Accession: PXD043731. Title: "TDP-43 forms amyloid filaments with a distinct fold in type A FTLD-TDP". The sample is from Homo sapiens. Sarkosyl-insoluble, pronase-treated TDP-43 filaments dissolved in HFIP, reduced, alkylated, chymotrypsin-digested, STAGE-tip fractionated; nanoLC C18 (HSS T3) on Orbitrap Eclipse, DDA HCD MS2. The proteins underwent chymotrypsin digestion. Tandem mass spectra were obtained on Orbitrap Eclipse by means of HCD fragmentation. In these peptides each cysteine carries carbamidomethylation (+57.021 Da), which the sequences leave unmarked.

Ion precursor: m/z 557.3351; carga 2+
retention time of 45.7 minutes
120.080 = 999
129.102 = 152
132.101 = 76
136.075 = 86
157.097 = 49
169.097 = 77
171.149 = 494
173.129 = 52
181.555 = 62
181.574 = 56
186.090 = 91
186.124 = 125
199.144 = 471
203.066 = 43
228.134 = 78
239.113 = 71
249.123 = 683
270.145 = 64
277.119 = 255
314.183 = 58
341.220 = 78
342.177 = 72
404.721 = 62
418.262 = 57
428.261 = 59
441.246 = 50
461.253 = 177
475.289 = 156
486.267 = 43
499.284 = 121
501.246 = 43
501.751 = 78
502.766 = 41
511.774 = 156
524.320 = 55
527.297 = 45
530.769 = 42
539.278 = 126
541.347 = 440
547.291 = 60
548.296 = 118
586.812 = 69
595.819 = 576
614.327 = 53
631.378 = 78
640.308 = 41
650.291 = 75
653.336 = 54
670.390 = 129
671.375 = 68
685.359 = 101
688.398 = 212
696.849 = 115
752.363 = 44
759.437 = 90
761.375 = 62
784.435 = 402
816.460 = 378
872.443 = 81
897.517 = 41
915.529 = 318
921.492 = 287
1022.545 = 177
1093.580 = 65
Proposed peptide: VVVGAGGVGKSAL (confidence 0.99)
PTMs: none | Monoisotopic mass: 1112.6554 Da | Precursor error: +0.3 ppm | Cleavages seen: 8 of 12 | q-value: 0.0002 | Precursor neutral mass: 1112.656 Da
Fragment annotation:
mz,ion
171.149,a(2)
199.144,b(2)
816.460,y(10)
915.529,y(11)
688.398,y(8)
475.289,y(5)
670.390,y(8)-H2O
499.284,y(12)-NH3^2+
759.437,y(9)
228.134,internal VGA
631.378,y(7)
132.101,y(1)
671.375,y(8)-NH3
418.262,y(4)
897.517,y(11)-H2O